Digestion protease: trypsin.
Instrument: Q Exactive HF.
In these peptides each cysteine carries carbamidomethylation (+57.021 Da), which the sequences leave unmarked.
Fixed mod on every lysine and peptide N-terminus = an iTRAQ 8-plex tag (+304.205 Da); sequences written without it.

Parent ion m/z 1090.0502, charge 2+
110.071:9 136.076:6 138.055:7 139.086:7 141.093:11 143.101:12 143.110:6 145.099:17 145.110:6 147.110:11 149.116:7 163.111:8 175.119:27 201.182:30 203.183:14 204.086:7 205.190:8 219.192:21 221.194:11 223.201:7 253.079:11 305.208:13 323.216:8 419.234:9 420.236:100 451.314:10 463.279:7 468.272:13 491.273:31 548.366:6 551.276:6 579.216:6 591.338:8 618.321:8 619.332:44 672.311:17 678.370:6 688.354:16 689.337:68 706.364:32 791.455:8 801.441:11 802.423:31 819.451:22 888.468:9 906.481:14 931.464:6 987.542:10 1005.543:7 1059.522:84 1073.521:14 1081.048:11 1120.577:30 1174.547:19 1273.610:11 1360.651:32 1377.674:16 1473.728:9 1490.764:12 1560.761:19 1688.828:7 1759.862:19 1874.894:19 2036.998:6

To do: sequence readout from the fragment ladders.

Precursor at m/z 1090.0502 and 2+, hence neutral mass 2178.086 Da.

We read the y series from the C-terminus, starting from water plus a proton (19.018):
y1 175.119: +156.101 = R
y 689.337: +514.218 = a gap, not read here
y 802.423: +113.086 = L/I
y 931.464: +129.041 = E
y 1059.522: +128.058 = a mass that would fit Q, or A + G
y 1174.547: +115.025 = perhaps D
y 1273.610: +99.063 = V
y 1360.651: +87.041 = S
y 1473.728: +113.077 = L/I
y 1560.761: +87.033 = S
y 1688.828: +128.067 = Q
y 1759.862: +71.034 = A
Spacing between the final y ion and MH+: 419.23 = D with the terminal +304.21

b series from the N-terminal end, starting value H+ (1.007):
b1 420.236: +419.229 = D with the terminal +304.21
b2 491.273: +71.037 = A
b3 619.332: +128.059 = Q
b4 706.364: +87.032 = S
b5 819.451: +113.087 = L/I
b6 906.481: +87.030 = S
b7 1005.543: +99.062 = V
b8 1120.577: +115.034 = perhaps D
b 1377.674: +257.097 = a mass that would fit A + W, or C(+57.02) + P, or E + Q
b 1490.764: +113.090 = L/I

Partial sequence: DAQSLSV(115.034 Da)(128.058 Da)EL(514.218 Da)R. I and L are not distinguished.

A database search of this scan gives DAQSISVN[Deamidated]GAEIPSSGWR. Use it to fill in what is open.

- N[Deamidated]: calculated 115.027, observed 115.034
- GA: calculated 128.059, observed 128.058
- PSSGW: calculated 514.218, observed 514.218
The peptide's calculated mass is 2178.086 Da.

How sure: 0.99
Fragment matches: 175.119 (y1), 420.236 (b1), 463.279 (a2), 491.273 (b2), 591.338 (a3), 619.332 (b3), 672.311 (y6-17), 678.370 (a4), 688.354 (b4-18), 689.337 (y6), 706.364 (b4), 791.455 (a5), 801.441 (b5-18), 802.423 (y7), 819.451 (b5), 888.468 (b6-18), 906.481 (b6), 931.464 (y8), 987.542 (b7-18), 1005.543 (b7), 1059.522 (y10), 1081.048 (precursor-18^2), 1120.577 (b8), 1174.547 (y11), 1273.610 (y12), 1360.651 (y13), 1377.674 (b11), 1473.728 (y14), 1490.764 (b12), 1560.761 (y15), 1688.828 (y16), 1759.862 (y17)